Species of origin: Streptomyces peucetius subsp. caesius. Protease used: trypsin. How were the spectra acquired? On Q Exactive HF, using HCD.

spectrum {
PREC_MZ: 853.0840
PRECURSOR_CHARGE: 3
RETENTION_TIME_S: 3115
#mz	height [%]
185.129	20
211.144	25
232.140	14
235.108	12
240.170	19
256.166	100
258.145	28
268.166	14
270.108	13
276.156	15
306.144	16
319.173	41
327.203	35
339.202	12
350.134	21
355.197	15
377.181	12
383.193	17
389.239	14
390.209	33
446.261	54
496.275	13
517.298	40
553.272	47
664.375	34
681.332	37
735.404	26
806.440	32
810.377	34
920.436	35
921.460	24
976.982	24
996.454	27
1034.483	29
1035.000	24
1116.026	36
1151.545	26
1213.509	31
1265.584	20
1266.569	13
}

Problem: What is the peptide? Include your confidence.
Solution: {"AAIAYDIGGRGDQSFNDAAFAGLEK": 0.99}

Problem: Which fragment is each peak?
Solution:
  276.156 y2+
  389.239 y3+
  446.261 y4+
  517.298 y5+
  664.375 y6+
  735.404 y7+
  806.440 y8+
  921.460 y9+
  920.436 y18++
  976.982 y19++
  1034.483 y20++
  1116.026 y21++
  1151.545 y22++
  256.166 b3+
  327.203 b4+
  258.145 y2-H2O+
  810.377 b16-NH3++
  185.129 int AI
  235.108 int AY
  350.134 int AYD

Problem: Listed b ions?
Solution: b3 and b4.